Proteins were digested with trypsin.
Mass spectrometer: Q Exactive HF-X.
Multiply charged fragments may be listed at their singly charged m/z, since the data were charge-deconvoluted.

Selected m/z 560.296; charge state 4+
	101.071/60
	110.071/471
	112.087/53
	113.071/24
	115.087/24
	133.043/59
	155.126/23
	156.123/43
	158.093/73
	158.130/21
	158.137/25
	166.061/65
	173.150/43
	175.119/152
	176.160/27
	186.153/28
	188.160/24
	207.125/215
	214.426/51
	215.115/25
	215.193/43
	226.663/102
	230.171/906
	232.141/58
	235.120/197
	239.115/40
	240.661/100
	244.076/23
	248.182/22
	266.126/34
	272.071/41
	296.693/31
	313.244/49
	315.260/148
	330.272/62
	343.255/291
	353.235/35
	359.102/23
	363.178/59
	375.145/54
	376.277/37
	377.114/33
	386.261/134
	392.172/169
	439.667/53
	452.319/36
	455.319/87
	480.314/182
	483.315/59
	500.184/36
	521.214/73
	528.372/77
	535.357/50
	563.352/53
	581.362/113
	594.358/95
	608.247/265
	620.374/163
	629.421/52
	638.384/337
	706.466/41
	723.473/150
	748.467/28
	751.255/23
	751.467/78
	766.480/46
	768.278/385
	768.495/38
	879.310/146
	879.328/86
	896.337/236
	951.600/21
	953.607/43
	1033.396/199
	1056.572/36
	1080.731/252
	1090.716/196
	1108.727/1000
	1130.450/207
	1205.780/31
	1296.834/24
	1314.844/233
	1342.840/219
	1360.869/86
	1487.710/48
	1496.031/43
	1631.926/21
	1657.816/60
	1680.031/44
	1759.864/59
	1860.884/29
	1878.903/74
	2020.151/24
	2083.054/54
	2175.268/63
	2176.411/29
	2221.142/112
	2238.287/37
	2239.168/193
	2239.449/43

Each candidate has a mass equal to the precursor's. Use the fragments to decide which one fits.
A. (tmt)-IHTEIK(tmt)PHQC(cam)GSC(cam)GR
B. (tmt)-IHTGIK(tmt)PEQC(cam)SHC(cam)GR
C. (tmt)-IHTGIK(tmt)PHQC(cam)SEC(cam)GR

Answer C: (tmt)-IHTGIK(tmt)PHQC(cam)SEC(cam)GR.

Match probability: 99%
Fragment assignments: 175.119 y1 +R | 232.141 y2 +G | 392.172 y3 +C(cam) | 521.214 y4 +E | 608.247 y5 +S | 768.278 y6 +C(cam) | 896.337 y7 +Q | 1033.396 y8 +H | 1130.450 y9 +P | 1487.710 y10 +K(tmt) | 1657.816 y12 +GI | 343.255 b1 +(tmt)-I | 480.314 b2 +H | 240.661 b2++ | 581.362 b3 +T | 638.384 b4 +G | 751.467 b5 +I | 1108.727 b6 +K(tmt) | 1205.780 b7 +P | 1342.840 b8 +H | 158.093 y1-NH3 | 215.115 y2-NH3 | 375.145 y3-NH3 | 751.255 y6-NH3 | 879.310 y7-NH3 | 439.667 y7-H2O++ | 1878.903 y14-NH3 | 563.352 b3-H2O | 620.374 b4-H2O | 1090.716 b6-H2O | 315.260 a1 | 452.319 a2 | 723.473 a5 | 1080.731 a6 | 1314.844 a8 | 207.125 internal-PH-CO | 235.120 internal-PH | 239.115 internal-HT | 266.126 internal-HQ | 359.102 internal-C(cam)SE-H2O | 363.178 internal-PHQ | 377.114 internal-C(cam)SE | 455.319 internal-K(tmt)P | 528.372 internal-GIK(tmt) | 629.421 internal-TGIK(tmt) | 101.071 immonium Q | 110.071 immonium H | 112.087 immonium R-NH3 | 133.043 immonium C(cam) | 230.171 intact tag